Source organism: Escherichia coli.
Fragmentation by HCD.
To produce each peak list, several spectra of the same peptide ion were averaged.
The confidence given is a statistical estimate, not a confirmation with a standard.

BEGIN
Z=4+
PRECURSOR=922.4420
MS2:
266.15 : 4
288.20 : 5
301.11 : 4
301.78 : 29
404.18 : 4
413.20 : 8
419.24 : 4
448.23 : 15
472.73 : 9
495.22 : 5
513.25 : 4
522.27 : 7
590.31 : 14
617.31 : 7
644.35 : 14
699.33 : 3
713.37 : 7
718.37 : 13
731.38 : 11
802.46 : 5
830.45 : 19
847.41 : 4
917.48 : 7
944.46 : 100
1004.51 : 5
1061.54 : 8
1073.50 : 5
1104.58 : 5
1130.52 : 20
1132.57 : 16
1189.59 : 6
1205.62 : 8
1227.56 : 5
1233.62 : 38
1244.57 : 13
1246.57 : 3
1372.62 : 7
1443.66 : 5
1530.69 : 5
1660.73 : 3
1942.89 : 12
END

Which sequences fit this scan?
RAGYPVSVSSGATPAASNAPSVESAQNGEPEQGNMLR - firm, 99%

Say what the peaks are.
944.46: y8
1233.62: b13
1130.52: y10
830.45: b8
1132.57: b12
448.23: b4
644.35: b6
590.31: y5
718.37: y6
1244.57: y11
1942.89: y18
731.38: b7
472.73: y8²⁺
413.20: internal-PSVE
1205.62: a13
1061.54: b11
917.48: b9
522.27: b11-H2O²⁺
713.37: b7-H2O
617.31: b13²⁺
1372.62: y12
288.20: y2
1530.69: y14
1073.50: y9
1004.51: b10
1443.66: y13
802.46: a8
1227.56: y24²⁺
1104.58: a12
419.24: y3
847.41: y7
301.11: internal-NGE

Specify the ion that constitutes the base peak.
m/z 944.46 represents y8, namely the last 8 residues (PEQGNMLR), charge 1+.

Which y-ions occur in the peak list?
y2, y3, y5, y6, y7, y8, y9, y10, y11, y12, y13, y14, y18 and y24.